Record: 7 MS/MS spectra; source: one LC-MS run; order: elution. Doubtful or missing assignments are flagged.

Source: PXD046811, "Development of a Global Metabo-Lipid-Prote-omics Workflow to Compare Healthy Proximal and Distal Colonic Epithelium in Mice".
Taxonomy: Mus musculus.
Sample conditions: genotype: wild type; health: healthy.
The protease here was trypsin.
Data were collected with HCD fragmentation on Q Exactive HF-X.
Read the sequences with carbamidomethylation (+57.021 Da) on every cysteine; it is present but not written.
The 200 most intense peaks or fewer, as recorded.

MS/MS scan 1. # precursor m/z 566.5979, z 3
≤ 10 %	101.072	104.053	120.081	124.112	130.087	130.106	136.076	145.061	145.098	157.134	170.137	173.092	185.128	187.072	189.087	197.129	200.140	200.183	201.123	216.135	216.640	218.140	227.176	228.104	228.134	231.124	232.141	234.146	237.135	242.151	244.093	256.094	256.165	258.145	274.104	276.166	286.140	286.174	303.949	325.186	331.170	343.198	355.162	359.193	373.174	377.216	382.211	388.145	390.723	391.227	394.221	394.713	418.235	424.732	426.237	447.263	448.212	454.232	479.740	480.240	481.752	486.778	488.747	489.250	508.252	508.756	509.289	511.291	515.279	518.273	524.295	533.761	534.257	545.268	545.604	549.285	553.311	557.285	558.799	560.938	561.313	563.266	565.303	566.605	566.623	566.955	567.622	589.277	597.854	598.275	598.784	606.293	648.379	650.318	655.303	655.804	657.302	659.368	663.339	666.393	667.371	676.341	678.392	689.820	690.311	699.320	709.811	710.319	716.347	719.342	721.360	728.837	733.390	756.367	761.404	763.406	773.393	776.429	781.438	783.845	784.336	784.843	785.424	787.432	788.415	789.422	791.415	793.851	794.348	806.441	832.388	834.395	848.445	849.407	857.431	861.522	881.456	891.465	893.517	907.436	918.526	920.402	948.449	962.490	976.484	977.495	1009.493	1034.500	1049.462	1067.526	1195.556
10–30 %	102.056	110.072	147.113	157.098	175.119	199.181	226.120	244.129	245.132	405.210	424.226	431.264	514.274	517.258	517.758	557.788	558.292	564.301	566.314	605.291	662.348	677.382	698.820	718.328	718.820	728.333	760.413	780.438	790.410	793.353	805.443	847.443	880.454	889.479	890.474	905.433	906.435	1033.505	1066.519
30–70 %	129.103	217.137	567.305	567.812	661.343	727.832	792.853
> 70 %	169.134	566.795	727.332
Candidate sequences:
1) LMGSNEGEFKAEGNSK [99%]
Mods: none
Calculated monoisotopic mass: 1696.7726 Da
Explained intensity: 33%
Source protein: Collagen alpha-1(III) chain (Col3a1, P08121)
Organism: Mus musculus
Order taken from the database: G13-N14
Matched peaks: imm. E (102.056) | imm. M (104.053) | imm. F (120.081) | y1-H2O+ (129.103) | y1-NH3+ (130.087) | y1-H2O+ M+1 (130.106) | y1+ (147.113) | y2-H2O+ (216.135) | a2+ (217.137) | a2+ M+1 (218.140) | y2+ (234.146) | b2+ (245.132) | GSNE internal (388.145) | y4+ (405.210) | y10++ (533.761) | y5+ (534.257) | y11-H2O++ (589.277) | y6+ (605.291) | y6+ M+1 (606.293) | y12++ (655.303) | y12++ M+1 (655.804) | y13-H2O++ (689.820) | y13-NH3++ (690.311) | y13++ (698.820) | y13++ M+1 (699.320) | y14-H2O++ (718.328) | y14-NH3++ (718.820) | y14++ (727.332) | y14++ M+1 (727.832) | y14++ M+2 (728.333) | y14++ M+3 (728.837) | y7+ (733.390) | y15-H2O++ (783.845) | y15-NH3++ (784.336) | y15-NH3++ M+1 (784.843) | y15++ (792.853) | y15++ M+1 (793.353) | y15++ M+2 (793.851) | y15++ M+3 (794.348) | y8+ (880.454) | y8+ M+1 (881.456) | y9+ (1009.493) | y10+ (1066.519) | y10+ M+1 (1067.526) | y11+ (1195.556)
Likely interfering peptide: VGESVFHTTR (2+), giving b2+ (157.098) | y1+ (175.119) | y2+ (276.166) | b3+ (286.140) | b4+ (373.174) | y3+ (377.216) | y4+ (514.274) | y5+ (661.343) | b7+ (756.367) | y6+ (760.413) | y7+ (847.443) | y8+ (976.484) | y9+ (1033.505)

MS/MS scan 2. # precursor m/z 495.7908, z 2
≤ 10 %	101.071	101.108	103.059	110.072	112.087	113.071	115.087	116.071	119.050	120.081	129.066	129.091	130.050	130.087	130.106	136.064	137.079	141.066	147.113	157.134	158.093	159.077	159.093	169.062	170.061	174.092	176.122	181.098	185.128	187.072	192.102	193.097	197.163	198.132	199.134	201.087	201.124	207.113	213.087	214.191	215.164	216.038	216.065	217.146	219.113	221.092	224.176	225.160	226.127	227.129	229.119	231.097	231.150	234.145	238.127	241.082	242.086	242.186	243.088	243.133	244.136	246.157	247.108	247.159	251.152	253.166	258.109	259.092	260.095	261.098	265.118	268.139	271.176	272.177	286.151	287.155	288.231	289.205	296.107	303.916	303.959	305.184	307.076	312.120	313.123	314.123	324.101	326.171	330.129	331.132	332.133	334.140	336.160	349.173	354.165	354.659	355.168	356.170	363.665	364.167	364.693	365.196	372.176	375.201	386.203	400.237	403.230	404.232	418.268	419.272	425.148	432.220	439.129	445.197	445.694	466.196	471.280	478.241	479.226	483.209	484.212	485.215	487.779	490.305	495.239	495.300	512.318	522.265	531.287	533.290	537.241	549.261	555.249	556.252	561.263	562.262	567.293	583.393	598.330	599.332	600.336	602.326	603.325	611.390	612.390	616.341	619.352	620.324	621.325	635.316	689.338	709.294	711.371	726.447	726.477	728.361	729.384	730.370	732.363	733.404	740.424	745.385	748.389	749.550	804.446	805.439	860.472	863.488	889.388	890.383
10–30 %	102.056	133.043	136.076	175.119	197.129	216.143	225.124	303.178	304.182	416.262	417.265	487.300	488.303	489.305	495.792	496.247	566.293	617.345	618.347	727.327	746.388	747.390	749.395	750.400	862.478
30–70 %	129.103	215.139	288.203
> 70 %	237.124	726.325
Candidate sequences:
1) KIFAQLDR [80%]
2) KIFAQDLR [10%]
The order of two neighbouring residues is in doubt.
Matched peaks (best match): imm. Q (101.071) | a1+ (101.108) | imm. R-NH3 (112.087) | imm. F (120.081) | y1-NH3+ (158.093) | y1+ (175.119) | y1+ M+1 (176.122) | a2+ (214.191) | b2-H2O+ (224.176) | b2-NH3+ (225.160) | b2+ (242.186) | y6++ (375.201) | y3-NH3+ (386.203) | y3+ (403.230) | y3+ M+1 (404.232) | p++ (495.792) | y4+ (531.287) | y5+ (602.326) | y5+ M+1 (603.325) | y6-NH3+ (732.363) | y6+ (749.395) | y6+ M+1 (750.400) | y7+ (862.478) | y7+ M+1 (863.488)
Likely interfering peptide: ELEEALGAR (2+), giving b2+ (243.133) | y2+ (246.157) | y3+ (303.178) | b3+ (372.176) | y4+ (416.262) | y5+ (487.300) | y6+ (616.341) | y7+ (745.385)

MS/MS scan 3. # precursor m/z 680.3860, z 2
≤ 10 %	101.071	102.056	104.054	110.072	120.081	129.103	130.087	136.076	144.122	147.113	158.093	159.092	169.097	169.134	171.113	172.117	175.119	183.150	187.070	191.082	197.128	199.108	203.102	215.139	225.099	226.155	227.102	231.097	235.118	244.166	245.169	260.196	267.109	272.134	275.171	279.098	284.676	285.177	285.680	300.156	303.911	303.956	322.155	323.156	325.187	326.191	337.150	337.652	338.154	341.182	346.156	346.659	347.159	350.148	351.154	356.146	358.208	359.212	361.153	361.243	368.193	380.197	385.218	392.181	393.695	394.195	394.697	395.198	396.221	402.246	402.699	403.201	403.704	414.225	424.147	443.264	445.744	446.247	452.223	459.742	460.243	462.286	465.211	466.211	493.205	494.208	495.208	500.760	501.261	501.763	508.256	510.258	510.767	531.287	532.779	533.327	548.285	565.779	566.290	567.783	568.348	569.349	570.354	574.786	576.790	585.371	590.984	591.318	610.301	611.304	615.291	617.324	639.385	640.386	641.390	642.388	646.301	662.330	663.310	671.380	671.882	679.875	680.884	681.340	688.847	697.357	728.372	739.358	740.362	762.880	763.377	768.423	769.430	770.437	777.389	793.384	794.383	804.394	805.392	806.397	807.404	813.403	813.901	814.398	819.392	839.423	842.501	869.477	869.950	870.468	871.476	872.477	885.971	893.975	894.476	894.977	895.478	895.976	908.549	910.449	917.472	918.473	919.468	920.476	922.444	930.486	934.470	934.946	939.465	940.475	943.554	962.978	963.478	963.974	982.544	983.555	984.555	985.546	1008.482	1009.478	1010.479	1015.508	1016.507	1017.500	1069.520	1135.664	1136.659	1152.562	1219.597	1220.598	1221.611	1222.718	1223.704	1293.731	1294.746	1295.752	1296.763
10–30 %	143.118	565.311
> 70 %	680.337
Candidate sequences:
1) HSNLYLVATTLK [90%]
Mods: none
Calculated monoisotopic mass: 1358.7558 Da
Explained intensity: 10%
Source protein: AP-1 complex subunit mu-2 (Ap1m2, Q9WVP1)
Organism: Mus musculus
Order taken from the database: N3-L4
Matched peaks: imm. H (110.072) | y1-H2O+ (129.103) | y1-NH3+ (130.087) | imm. Y (136.076) | y1+ (147.113) | b2+ (225.099) | y2+ (260.196) | y3+ (361.243) | b7++ (414.225) | b4+ (452.223) | y4+ (462.286) | y5+ (533.327) | y10++ (568.348) | b5+ (615.291) | p-H2O++ (671.380) | p-H2O++ M+1 (671.882) | b6+ (728.372) | y8+ (908.549) | y10+ (1135.664) | y10+ M+1 (1136.659) | y11+ (1222.718)

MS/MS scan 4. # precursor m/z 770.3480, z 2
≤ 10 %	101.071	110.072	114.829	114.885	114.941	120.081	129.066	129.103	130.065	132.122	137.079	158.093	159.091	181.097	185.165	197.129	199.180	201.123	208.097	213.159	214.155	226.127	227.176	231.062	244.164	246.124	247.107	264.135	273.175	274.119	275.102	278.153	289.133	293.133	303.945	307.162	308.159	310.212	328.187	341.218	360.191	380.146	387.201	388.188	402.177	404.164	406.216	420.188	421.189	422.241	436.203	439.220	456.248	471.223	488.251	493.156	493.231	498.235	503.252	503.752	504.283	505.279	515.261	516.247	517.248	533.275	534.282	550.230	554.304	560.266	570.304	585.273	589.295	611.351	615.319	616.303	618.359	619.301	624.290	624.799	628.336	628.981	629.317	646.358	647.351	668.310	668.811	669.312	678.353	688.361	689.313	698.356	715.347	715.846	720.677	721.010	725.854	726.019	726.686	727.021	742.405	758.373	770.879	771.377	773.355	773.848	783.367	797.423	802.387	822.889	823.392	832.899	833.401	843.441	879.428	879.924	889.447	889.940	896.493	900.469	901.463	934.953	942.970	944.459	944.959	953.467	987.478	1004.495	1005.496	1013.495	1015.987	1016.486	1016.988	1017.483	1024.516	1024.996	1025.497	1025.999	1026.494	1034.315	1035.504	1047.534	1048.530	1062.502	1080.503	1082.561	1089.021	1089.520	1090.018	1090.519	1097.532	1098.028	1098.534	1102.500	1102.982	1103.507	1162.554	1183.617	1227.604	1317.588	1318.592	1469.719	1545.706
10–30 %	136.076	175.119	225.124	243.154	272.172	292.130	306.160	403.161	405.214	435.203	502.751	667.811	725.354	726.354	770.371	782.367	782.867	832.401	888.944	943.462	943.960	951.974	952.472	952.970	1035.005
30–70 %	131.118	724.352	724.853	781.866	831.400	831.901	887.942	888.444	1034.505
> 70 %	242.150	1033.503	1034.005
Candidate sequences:
1) DDFDFGTMSHVIR [90%]
Mods: none
Calculated monoisotopic mass: 1538.6824 Da
Explained intensity: 2%
Source protein: NAD(P) transhydrogenase, mitochondrial (Nnt, Q61941)
Organism: Mus musculus
Order taken from the database: M8-I12
Matched peaks: imm. H (110.072) | imm. F (120.081) | y1-NH3+ (158.093) | y1+ (175.119) | b2+ (231.062) | b4+ (493.156) | y9-H2O++ (515.261) | y6+ (742.405) | y7+ (843.441) | y8+ (900.469) | y9+ (1047.534) | y9+ M+1 (1048.530) | y10+ (1162.554)

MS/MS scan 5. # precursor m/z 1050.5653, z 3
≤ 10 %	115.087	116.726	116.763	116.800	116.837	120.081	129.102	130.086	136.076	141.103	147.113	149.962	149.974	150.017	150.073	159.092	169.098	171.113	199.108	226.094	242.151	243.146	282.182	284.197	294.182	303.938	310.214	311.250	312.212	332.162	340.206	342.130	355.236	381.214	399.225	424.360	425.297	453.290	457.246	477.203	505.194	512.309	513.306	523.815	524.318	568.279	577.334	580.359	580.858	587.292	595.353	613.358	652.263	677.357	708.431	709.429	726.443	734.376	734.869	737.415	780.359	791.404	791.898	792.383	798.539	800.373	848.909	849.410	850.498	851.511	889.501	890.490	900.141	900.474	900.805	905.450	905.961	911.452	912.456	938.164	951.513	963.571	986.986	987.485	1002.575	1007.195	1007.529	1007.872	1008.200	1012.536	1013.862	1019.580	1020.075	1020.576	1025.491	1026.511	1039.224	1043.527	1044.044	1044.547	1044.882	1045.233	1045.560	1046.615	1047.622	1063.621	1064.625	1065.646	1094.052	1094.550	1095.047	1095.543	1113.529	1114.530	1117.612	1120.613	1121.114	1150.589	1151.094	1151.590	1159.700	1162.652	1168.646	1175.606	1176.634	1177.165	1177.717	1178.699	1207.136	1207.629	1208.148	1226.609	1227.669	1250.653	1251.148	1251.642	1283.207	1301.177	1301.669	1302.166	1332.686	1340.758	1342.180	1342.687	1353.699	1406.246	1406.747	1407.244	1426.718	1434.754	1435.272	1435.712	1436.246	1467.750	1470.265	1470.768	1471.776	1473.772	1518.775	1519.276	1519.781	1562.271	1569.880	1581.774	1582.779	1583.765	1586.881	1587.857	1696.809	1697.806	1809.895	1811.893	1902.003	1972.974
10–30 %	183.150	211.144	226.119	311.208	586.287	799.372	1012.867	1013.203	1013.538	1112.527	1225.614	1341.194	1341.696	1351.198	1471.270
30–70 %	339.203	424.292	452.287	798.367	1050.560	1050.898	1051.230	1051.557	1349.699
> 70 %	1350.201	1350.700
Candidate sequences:
1) LPAGLPTSLLTLYLDNNKISNIPDEYFK [99%]
Mods: none
Calculated monoisotopic mass: 3148.6696 Da
Explained intensity: 84%
Source protein: Lumican (Lum, P51885)
Organism: Mus musculus
Order taken from the database: P23-D24
Matched peaks: imm. F (120.081) | y1-H2O+ (129.102) | y1-NH3+ (130.086) | imm. Y (136.076) | PA-CO internal (141.103) | y1+ (147.113) | PA internal (169.098) | GL internal (171.113) | a2+ (183.150) | PT internal (199.108) | b2+ (211.144) | PAG internal (226.119) | AGL internal (242.151) | NK internal (243.146) | b3+ (282.182) | y2+ (294.182) | a4+ (311.208) | a4+ M+1 (312.212) | b4+ (339.203) | b4+ M+1 (340.206) | PDE internal (342.130) | LPTS internal (399.225) | a5+ (424.292) | a5+ M+1 (425.297) | b5+ (452.287) | b5+ M+1 (453.290) | y3+ (457.246) | PDEY internal (505.194) | PTSLL internal (512.309) | y4-H2O+ (568.279) | y4+ (586.287) | y4+ M+1 (587.292) | PTSLLT internal (613.358) | PDEYF internal (652.263) | y11++ (677.357) | a8+ (709.429) | y12++ (734.376) | b8+ (737.415) | y6-H2O+ (780.359) | y13++ (791.404) | y6+ (798.367) | y6+ M+1 (799.372) | y6+ M+2 (800.373) | y14++ (848.909) | y14++ M+1 (849.410) | b9+ (850.498) | y15++ (905.450) | y7+ (911.452) | y7+ M+1 (912.456) | y16++ (986.986) | y16++ M+1 (987.485) | y27+++ (1012.867) | y27+++ M+1 (1013.203) | y27+++ M+2 (1013.538) | b19++ (1019.580) | b19++ M+1 (1020.075) | b19++ M+2 (1020.576) | y8+ (1025.491) | y17++ (1043.527) | b11-H2O+ (1046.615) | b11-H2O+ M+1 (1047.622) | p+++ (1050.560) | p+++ M+1 (1050.898) | p+++ M+2 (1051.230) | p+++ M+3 (1051.557) | b11+ (1064.625) | y18++ (1094.052) | y18++ M+1 (1094.550) | y18++ M+2 (1095.047) | y18++ M+3 (1095.543) | y9+ (1112.527) | y9+ M+1 (1113.529) | y9+ M+2 (1114.530) | y19++ (1150.589) | y19++ M+1 (1151.094) | y19++ M+2 (1151.590) | b12-H2O+ (1159.700) | b12+ (1177.717) | y20++ (1207.136) | y20++ M+1 (1207.629) | y10+ (1225.614) | y10+ M+1 (1226.609) | y21++ (1250.653) | y21++ M+1 (1251.148) | y21++ M+2 (1251.642) | y22++ (1301.177) | y22++ M+1 (1301.669) | y22++ M+2 (1302.166) | y23-NH3++ (1341.194) | y23-NH3++ M+1 (1341.696) | y23++ (1349.699) | y23++ M+1 (1350.201) | y23++ M+2 (1350.700) | y23++ M+3 (1351.198) | y11+ (1353.699) | y24++ (1406.246) | y24++ M+1 (1406.747) | y24++ M+2 (1407.244) | y25++ (1434.754) | y12+ (1467.750) | y26++ (1470.265) | y26++ M+1 (1470.768) | y26++ M+2 (1471.270) | y26++ M+3 (1471.776) | y13+ (1581.774) | y13+ M+1 (1582.779) | y14+ (1696.809) | y14+ M+1 (1697.806) | y15+ (1809.895) | y16+ (1972.974)

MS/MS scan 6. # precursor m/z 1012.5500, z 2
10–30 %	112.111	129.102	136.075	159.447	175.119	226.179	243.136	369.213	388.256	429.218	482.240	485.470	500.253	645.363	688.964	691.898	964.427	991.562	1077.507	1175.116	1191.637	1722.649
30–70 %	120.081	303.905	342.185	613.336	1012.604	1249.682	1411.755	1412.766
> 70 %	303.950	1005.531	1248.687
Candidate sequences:
1) MPLSALYGSLSFLQQLQK [90%]
Mods: none
Calculated monoisotopic mass: 2023.0812 Da
Explained intensity: 50%
Order taken from the database: M1-L3, G8-L10, S11-Q15, L16-K18
Matched peaks: imm. F (120.081) | y1-H2O+ (129.102) | imm. Y (136.075) | b3+ (342.185) | PLSA internal (369.213) | y3+ (388.256) | b4+ (429.218) | b5-H2O+ (482.240) | b5+ (500.253) | b6+ (613.336) | PLSALY internal (645.363) | y8+ (991.562) | y11+ (1248.687) | y11+ M+1 (1249.682) | y12+ (1411.755) | y12+ M+1 (1412.766)

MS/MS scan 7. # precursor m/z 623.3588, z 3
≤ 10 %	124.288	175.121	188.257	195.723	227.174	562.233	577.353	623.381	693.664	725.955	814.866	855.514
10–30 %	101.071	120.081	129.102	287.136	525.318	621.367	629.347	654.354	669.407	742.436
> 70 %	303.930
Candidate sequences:
1) TGQMLLAQGLILHFLGR [99%]
Mods: none
Calculated monoisotopic mass: 1867.0502 Da
Explained intensity: 38%
Source protein: Cysteine protease ATG4C (Atg4c, Q811C2)
Organism: Mus musculus
Order taken from the database: T1-Q3, L6-A7, Q8-L10, H13-G16
Matched peaks: imm. Q (101.071) | imm. F (120.081) | y1+ (175.121) | b3+ (287.136) | y10++ (577.353) | y5+ (629.347) | y12++ (669.407) | y13++ (725.955) | y6+ (742.436) | y7+ (855.514)